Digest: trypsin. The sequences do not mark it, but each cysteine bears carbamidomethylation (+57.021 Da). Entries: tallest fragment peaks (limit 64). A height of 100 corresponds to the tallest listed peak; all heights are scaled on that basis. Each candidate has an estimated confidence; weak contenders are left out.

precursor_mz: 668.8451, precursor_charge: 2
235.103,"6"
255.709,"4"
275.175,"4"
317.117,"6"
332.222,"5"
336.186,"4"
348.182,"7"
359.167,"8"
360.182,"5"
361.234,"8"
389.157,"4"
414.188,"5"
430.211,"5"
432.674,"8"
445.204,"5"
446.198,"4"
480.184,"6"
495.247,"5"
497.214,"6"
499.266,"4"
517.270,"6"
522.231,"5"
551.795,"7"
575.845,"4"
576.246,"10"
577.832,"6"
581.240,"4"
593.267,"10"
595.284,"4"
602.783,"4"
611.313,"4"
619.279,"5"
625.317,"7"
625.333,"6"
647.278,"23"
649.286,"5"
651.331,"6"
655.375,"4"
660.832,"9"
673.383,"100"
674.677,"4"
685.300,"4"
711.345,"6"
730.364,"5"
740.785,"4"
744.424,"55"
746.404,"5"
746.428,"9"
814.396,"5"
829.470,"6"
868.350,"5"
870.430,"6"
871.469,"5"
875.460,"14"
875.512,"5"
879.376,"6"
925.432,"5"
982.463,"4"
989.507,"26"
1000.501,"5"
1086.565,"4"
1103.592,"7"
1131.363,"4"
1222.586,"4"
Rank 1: AYLNMAPSQTLK (strong)
Elemental formula: C59H97N15O18S; Error: -7.5 ppm; Intensity explained: 51%; Backbone bonds with an ion: 5 of 11; Observed mass: 1335.676 Da
Ions assigned: [(235.103, "b2"), (430.211, "int. LNMA"), (445.204, "b4-NH3"), (495.247, "y9 2+"), (522.231, "int. YLNM"), (551.795, "y10 2+"), (576.246, "b5-NH3"), (593.267, "b5"), (647.278, "b6-NH3"), (655.375, "y6-H2O"), (673.383, "y6"), (744.424, "y7"), (875.460, "y8"), (989.507, "y9")]